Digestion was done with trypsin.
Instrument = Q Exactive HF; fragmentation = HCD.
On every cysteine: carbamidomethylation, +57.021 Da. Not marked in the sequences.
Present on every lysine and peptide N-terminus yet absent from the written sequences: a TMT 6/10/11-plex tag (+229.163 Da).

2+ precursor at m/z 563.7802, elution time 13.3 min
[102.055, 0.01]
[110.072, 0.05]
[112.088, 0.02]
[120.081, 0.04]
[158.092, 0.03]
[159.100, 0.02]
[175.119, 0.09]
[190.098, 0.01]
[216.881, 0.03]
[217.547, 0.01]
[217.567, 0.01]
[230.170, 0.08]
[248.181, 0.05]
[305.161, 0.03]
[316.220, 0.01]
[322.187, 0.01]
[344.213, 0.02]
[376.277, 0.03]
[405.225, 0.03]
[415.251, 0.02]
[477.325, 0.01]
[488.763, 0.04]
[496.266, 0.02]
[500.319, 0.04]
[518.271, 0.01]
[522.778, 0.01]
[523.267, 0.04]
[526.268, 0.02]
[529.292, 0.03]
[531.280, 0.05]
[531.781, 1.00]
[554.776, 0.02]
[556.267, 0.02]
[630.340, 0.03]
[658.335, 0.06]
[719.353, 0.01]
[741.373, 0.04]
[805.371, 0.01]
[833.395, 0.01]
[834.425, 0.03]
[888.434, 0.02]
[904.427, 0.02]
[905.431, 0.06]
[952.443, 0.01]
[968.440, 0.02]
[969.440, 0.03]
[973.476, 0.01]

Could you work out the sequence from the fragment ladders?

Given a precursor m/z of 563.7802 and a charge of 2+, the neutral mass equals 1125.546 Da.

Take a proton (1.007) as the start and read the b series from the N-terminus:
b1 344.213: +343.206 = N with the terminal +229.16
b2 415.251: +71.038 = A
b3 529.292: +114.041 = N
b4 658.335: +129.043 = E
b5 805.371: +147.036 = M(+15.99)
b6 952.443: +147.072 = F
Taking water and the last b ion from MH+ leaves 156.10 = R

It matches NANEM(ox)FR, which is 1125.544 Da by calculation.

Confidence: 99%
Fragment ions:
| m/z | ion |
|---|---|
| 102.055 | imm E |
| 112.088 | imm R-NH3 |
| 120.081 | imm F |
| 158.092 | y1-NH3 |
| 175.119 | y1 |
| 230.170 | intact tag |
| 305.161 | y2-NH3 |
| 316.220 | a1 |
| 322.187 | y2 |
| 344.213 | b1 |
| 405.225 | y3-CH4SO |
| 415.251 | b2 |
| 529.292 | b3 |
| 531.781 | prec-CH4SO++ |
| 554.776 | prec-H2O++ |
| 630.340 | a4 |
| 658.335 | b4 |
| 741.373 | b5-CH4SO |
| 805.371 | b5 |
| 952.443 | b6 |